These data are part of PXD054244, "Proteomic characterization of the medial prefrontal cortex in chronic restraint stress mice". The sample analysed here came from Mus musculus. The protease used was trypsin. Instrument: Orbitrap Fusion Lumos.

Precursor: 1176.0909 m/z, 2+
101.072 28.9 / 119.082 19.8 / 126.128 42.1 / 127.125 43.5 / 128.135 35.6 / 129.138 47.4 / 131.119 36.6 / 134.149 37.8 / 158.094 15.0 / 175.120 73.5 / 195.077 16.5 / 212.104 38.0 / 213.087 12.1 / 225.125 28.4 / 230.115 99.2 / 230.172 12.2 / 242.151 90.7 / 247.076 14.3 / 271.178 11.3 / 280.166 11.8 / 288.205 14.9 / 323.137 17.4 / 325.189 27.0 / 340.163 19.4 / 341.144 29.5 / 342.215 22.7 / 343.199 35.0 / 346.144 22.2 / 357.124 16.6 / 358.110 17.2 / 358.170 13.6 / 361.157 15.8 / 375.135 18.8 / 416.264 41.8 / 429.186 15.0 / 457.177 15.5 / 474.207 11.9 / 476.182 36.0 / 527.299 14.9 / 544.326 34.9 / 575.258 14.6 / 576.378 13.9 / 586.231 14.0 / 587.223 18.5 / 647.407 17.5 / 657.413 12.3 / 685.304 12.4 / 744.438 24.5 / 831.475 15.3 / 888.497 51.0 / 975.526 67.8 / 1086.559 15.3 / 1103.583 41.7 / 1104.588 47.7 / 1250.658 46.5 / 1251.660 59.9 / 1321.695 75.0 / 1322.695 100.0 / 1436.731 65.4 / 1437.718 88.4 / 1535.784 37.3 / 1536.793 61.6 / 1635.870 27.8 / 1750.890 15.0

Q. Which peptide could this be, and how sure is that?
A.
1. IQTQMDVVN[Deamidated]AFQSGSSIQGALR: 98%

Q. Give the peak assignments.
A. y_1 175.12 | y_2 288.21 | y_4 416.26 | y_5 544.33 | y_6 657.41 | y_7 744.44 | y_8 831.48 | y_9 888.50 | y_10 975.53 | y_11 1103.58 | y_12 1250.66 | y_13 1321.70 | y_14 1436.73 | y_15 1535.78 | b_2 242.15 | b_3 343.20 | y_1-NH3 158.09 | y_2-NH3 271.18 | y_3-NH3 342.22 | y_5-NH3 527.30 | y_11-NH3 1086.56 | b_2-NH3 225.13 | b_3-H2O 325.19 | int QT-H2O 212.10 | int QT 230.12 | int MD 247.08 | int MDV 346.14 | int TQM 361.16 | int QMD 375.14 | int QMDV 474.21 | int TQMD 476.18 | immonium Q 101.07 | y_11 iso1 1104.59 | y_12 iso1 1251.66 | y_13 iso1 1322.70 | y_15 iso1 1536.79

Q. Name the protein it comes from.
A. ATPase, Ca++ transporting, plasma membrane 1 (Atp2b1, A0A1W2P772), residues 182 to 203.

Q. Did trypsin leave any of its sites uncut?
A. No missed cleavages.

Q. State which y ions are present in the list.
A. y1, y2, y4, y5, y6, y7, y8, y9, y10, y11, y12, y13, y14 and y15.

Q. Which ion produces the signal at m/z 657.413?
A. m/z 657.413: y_6, the last 6 residues (IQGALR), charge 1+.